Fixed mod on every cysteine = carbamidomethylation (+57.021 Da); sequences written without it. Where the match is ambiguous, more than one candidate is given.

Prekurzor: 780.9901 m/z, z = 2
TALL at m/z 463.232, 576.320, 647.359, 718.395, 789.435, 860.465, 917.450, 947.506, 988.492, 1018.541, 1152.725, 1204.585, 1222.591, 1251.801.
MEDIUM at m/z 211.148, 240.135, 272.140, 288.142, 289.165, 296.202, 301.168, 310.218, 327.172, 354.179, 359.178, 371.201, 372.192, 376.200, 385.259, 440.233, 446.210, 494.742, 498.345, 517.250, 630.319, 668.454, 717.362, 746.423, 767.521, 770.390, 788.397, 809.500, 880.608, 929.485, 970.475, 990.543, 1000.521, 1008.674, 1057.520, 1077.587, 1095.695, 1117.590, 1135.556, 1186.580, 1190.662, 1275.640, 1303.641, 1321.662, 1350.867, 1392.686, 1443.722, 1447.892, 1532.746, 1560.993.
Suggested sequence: LPVVGSQIVGLIPLR (99%)
Modifications: none
Formula: C73H129N19O18
Precursor mass error: -6.8 ppm
Matched intensity: 17%
Bonds covered: 11 of 14
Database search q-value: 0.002
Source protein: Formimidoyltransferase-cyclodeaminase (FTCD, A0A671YZ77)
Neutral mass: 1559.966 Da
Residues whose order the peaks leave open: G10-L11, P13-R15
Fragment assignments:
b2: 211.148
b3: 310.218
y3: 385.259
y4: 498.345
y6: 668.454
y7: 767.521
y8: 880.608
y9: 1008.674
y10: 1095.695
y11: 1152.725
y12: 1251.801
y13: 1350.867
y14: 1447.892
parent: 1560.993

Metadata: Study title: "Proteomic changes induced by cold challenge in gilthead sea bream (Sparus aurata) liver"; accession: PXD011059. The specimen is from Sparus aurata. Experimental condition: material: liver (pool of three fish); time: t1 (end of 4-week cooling to 11 °C); medium: experimental feed formulation; setting: recirculating aquaculture system tanks; extract: urea/thiourea/CHAPS protein extract, filter-aided tryptic digest. Cleavage enzyme: trypsin. Mass spectrometer: Q-Tof Ultima.